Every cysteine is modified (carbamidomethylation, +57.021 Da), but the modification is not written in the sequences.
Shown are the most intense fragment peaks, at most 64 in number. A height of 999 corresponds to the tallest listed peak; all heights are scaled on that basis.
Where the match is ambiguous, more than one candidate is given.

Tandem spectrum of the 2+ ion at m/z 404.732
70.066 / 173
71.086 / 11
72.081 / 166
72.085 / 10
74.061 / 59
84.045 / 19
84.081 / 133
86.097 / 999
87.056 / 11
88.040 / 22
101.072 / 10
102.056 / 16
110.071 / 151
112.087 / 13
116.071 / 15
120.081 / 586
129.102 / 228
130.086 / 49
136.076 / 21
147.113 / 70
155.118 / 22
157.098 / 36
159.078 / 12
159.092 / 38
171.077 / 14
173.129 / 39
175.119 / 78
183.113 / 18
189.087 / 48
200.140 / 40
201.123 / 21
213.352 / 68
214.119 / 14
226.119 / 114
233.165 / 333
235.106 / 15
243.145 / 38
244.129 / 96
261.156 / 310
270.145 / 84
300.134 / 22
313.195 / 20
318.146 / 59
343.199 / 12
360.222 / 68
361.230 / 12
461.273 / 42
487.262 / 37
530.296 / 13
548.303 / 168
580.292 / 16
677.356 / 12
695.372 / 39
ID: LFSTVNK
Estimated confidence: secure, 99%
Elemental formula: C37H61N9O11 | Matched intensity: 76% | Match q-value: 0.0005 | Precursor neutral mass: 807.449 Da
Interpreted peaks: y1 (147.113), y3 (360.222), y4 (461.273), y6 (695.372), b2 (261.156), b5 (548.303), y1-H2O (129.102), y1-NH3 (130.086), y2-NH3 (244.129), y3-NH3 (343.199), y6-H2O (677.356), b2-H2O (243.145), b5-H2O (530.296), a2 (233.165), int(ST-H2O) (171.077), int(TV-CO) (173.129), int(TV-H2O) (183.113), int(ST) (189.087), int(TV) (201.123), int(VN) (214.119), int(FS) (235.106), imm. V (72.081), imm. T (74.061), imm. K-NH3 (84.081), imm. L/I (86.097), imm. N (87.056), imm. F (120.081)

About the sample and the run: The sample derives from Dreissena polymorpha. For digestion, trypsin was used. The mass spectrometer used for acquisition was Q Exactive HF.